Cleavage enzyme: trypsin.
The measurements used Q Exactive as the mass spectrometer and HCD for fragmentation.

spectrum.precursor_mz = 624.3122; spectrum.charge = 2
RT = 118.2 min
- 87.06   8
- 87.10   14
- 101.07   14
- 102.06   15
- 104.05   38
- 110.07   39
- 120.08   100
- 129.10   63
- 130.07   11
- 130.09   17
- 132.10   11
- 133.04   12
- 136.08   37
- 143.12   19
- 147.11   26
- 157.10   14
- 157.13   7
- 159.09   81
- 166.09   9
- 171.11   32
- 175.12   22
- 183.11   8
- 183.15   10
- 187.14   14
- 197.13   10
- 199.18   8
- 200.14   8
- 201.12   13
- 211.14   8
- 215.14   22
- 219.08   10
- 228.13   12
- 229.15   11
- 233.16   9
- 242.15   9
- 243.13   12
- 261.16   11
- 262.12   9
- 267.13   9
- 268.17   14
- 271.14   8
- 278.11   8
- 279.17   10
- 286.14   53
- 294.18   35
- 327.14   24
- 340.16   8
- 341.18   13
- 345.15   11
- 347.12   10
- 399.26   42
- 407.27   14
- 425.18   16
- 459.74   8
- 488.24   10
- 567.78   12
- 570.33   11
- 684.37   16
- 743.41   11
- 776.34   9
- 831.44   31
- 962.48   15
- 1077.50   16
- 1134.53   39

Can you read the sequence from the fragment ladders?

For precursor m/z 624.3122 and charge 2+: neutral mass 1246.610 Da.

y series from the C-terminal end, starting value H2O + H+ (19.018):
y1 147.11: +128.09 = K
y2 294.18: +147.07 = F
y3 407.27: +113.09 = L/I
y4 570.33: +163.06 = Y
y5 684.37: +114.04 = N
y6 831.44: +147.07 = F
y7 962.48: +131.04 = M
y8 1077.50: +115.02 = D
y9 1134.53: +57.03 = G
Taking the last y ion from MH+ leaves 113.09 = L/I

With a proton (1.007) as the starting point, the b ladder from the N-terminus reads:
b2 171.11: +170.10 = a gap that fits A + V, or G + L/I (order open)
b3 286.14: +115.03 = D

IGDMFNYIFK is the matched peptide, and its calculated mass is 1246.606 Da. Note that the steps do not separate L from I.

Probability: 99%
Marked peaks: 87.06: Imm-N, 104.05: Imm-M, 120.08: Imm-F, 129.10: y1-18, 130.09: y1-17, 136.08: Imm-Y, 143.12: a2, 147.11: y1, 171.11: b2, 233.16: IF-28 internal, 261.16: IF internal, 262.12: FN internal, 278.11: NY internal, 286.14: b3, 294.18: y2, 407.27: y3, 425.18: FNY internal, 570.33: y4, 684.37: y5, 831.44: y6, 962.48: y7, 1077.50: y8, 1134.53: y9